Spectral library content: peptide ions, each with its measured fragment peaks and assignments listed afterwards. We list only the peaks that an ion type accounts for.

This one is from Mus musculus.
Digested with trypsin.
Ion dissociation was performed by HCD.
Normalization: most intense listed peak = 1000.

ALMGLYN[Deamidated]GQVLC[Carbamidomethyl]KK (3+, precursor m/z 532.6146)
101.071; 39 <imm Q>
104.053; 310 <imm M>
129.103; 276 <y1-H2O>
130.086; 76 <y1-NH3>
133.043; 40 <imm C(cam)>
136.076; 816 <imm Y>
143.118; 208 <internal GL-CO>
147.113; 127 <y1>
157.134; 1000 <a2>
161.074; 37 <internal MG-CO>
171.113; 74 <internal GL>
185.129; 289 <b2>
185.165; 37 <internal VL-CO>
186.088; 39 <internal GQ>
189.069; 300 <internal MG>
213.160; 22 <internal VL>
257.197; 32 <y2-H2O>
274.122; 73 <internal LC[Carbamidomethyl]>
275.208; 106 <y2>
279.097; 35 <internal YN[Deamidated]>
285.156; 32 <internal GQV>
289.133; 138 <internal C[Carbamidomethyl]K>
301.114; 87 <internal N[Deamidated]GQ>
302.153; 197 <internal LMG>
373.190; 39 <b4>
400.182; 51 <internal N[Deamidated]GQV>
402.216; 25 <internal LC[Carbamidomethyl]K>
416.739; 74 <y7 2+>
435.239; 235 <y3>
464.177; 29 <internal YN[Deamidated]GQ>
474.252; 112 <y8 2+>
547.275; 30 <y9-NH3 2+>
548.323; 177 <y4>
555.784; 98 <y9 2+>
647.391; 95 <y5>
758.419; 22 <y6-NH3>
775.444; 22 <y6>
832.471; 151 <y7>
947.498; 300 <y8>
1110.562; 95 <y9>
P(correct): 99%